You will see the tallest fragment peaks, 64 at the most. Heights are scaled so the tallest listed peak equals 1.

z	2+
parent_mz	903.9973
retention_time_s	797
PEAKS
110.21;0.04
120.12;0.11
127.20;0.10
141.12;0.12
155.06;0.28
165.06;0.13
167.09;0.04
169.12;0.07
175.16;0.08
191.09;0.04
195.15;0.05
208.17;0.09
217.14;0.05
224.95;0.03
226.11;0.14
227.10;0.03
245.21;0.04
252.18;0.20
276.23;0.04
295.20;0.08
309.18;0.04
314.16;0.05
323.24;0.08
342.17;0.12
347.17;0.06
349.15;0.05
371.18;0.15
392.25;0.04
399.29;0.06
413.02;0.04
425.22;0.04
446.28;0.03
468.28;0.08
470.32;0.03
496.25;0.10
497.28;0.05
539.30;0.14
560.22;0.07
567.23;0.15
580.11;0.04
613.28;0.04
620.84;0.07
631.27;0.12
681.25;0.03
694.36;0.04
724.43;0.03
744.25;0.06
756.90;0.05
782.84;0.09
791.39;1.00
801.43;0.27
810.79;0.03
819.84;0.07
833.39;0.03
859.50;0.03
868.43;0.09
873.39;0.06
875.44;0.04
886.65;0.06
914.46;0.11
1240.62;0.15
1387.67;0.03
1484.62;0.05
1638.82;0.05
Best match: APGPPFPQTLGIANVATR
Match probability: 99%
Mods: none
Theoretical neutral mass: 1805.9788 Da
Precursor mass error: +0.7 ppm
Intensity explained: 62%
Bonds covered: 15 of 17
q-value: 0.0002
Order taken from the database: P7-T9
Annotated peaks:
175.16  y1
276.23  y2
347.17  y3
446.28  y4
560.22  y5
631.27  y6
744.25  y7
801.43  y8
914.46  y9
1240.62  y12
620.84  y12^2
1387.67  y13
694.36  y13^2
1484.62  y14
791.39  y15^2
1638.82  y16
819.84  y16^2
868.43  y17^2
169.12  b2
226.11  b3
323.24  b4
567.23  b6
613.28  y6-H2O
859.50  y17-H2O^2
208.17  b3-H2O
875.44  b9-H2O
141.12  a2
295.20  a4
392.25  a5
539.30  a6
782.84  y15-H2O^2 or y15-NH3^2
120.12  imm F

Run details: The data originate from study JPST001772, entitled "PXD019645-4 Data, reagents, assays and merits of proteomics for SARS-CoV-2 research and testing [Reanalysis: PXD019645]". Enzyme used for proteolysis: trypsin. Data were collected on Orbitrap Fusion Lumos. Expect fragment mass errors of up to 0.5 m/z.